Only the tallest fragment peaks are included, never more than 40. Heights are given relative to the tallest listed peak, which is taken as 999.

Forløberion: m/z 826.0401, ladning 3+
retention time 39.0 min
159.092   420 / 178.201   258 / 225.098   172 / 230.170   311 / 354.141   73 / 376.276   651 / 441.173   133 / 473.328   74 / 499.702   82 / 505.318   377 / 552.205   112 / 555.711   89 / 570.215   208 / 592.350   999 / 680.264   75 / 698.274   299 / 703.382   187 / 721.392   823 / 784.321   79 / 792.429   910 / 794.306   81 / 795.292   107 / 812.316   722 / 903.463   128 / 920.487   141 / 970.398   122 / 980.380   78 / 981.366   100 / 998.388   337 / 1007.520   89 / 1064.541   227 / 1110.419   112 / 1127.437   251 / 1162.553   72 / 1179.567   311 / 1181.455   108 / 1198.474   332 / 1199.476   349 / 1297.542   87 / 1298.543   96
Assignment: HSESEQNWEAVDGSQAESEK[+229.1629] (very high)
Mods: a TMT 6/10/11-plex tag on K20 | Precursor error: -0.2 ppm | Explained intensity: 96% | Bonds covered: 18 of 19 | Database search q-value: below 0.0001 | Protein: Cation-independent mannose-6-phosphate receptor (Igf2r, Q07113) | Location: 487-506 | Species: Mus musculus | Precursor neutral mass: 2475.098 Da
What each peak is: 592.35 = y(3) | 792.43 = y(5) | 721.39 = y(4) | 812.32 = b(7) | 376.28 = y(1) | 159.09 = imm. W | 505.32 = y(2) | 1199.48 = b(10) M+1 | 998.39 = b(8) | 1198.47 = b(10) | 1179.57 = y(9) | 230.17 = whole tag | 698.27 = b(6) | 1127.44 = b(9) | 1064.54 = y(8) | 570.22 = b(5) | 703.38 = y(4)-H2O | 225.10 = b(2) | 920.49 = y(6) | 441.17 = b(4) | 903.46 = y(6)-NH3 | 970.40 = a(8) | 1110.42 = b(9)-NH3 | 552.21 = b(5)-H2O | 1181.46 = b(10)-NH3 | 795.29 = b(7)-NH3 | 981.37 = b(8)-NH3 | 1298.54 = b(11) M+1 | 1007.52 = y(7) | 555.71 = b(9)-NH3^2 | 1297.54 = b(11) | 499.70 = b(8)^2 | 794.31 = b(7)-H2O | 784.32 = a(7) | 980.38 = b(8)-H2O | 680.26 = b(6)-H2O | 354.14 = b(3)

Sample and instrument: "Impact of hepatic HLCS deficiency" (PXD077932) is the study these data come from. Source species: Mus musculus. Experimental condition: run type: fraction series; material: liver; genotype: Hlcs floxed; time: 24 h fasted; tmt mix: eGFP-injected control and iCre-injected Hlcs liver knockout; fraction: 23. Peptides were generated by digestion with trypsin. How were the spectra acquired? On Orbitrap Fusion Lumos, using HCD.